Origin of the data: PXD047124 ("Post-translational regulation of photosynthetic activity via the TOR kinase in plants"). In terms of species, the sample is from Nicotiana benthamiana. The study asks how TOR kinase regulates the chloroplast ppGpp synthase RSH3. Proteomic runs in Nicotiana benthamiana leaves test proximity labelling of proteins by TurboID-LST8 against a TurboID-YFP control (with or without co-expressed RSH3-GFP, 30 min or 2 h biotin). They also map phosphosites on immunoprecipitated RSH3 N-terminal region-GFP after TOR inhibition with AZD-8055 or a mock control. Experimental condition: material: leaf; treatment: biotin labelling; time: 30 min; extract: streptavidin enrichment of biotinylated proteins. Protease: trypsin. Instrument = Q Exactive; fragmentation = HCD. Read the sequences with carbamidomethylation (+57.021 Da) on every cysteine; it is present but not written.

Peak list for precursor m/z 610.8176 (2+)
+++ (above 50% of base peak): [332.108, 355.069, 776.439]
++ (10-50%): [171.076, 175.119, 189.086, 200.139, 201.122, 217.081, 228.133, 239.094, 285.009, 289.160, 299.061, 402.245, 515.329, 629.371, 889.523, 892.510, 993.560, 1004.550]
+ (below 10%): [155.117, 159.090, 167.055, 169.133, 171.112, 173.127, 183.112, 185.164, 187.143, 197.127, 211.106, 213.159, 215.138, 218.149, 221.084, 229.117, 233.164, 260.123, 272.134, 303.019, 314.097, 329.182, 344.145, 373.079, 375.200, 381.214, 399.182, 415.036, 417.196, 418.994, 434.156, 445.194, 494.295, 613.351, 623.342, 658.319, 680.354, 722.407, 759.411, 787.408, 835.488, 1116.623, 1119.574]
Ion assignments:
mz,ion
175.119,y1 +R
289.160,y2 +N
402.245,y3 +I
515.329,y4 +L
629.371,y5 +N
776.439,y6 +F
889.523,y7 +L
1004.550,y8 +D
1119.574,y9 +D
217.081,b2 +TD
332.108,b3 +D
445.194,b4 +L
272.134,y2-NH3
759.411,y6-NH3
314.097,b3-H2O
189.086,a2
417.196,a4
200.139,int(NL-CO)
201.122,int(DL-CO)
228.133,int(NL)
229.117,int(DL)
344.145,int(DDL)
375.200,int(LFN)
Assignment: TDDLFNLINR, 99%
Modified residues: none
Calculated mass: 1219.6197 Da
Precursor mass error: +0.8 ppm
Backbone bonds with an ion: 9 of 9
Observed mass: 1219.621 Da
Residues the ladder does not order: none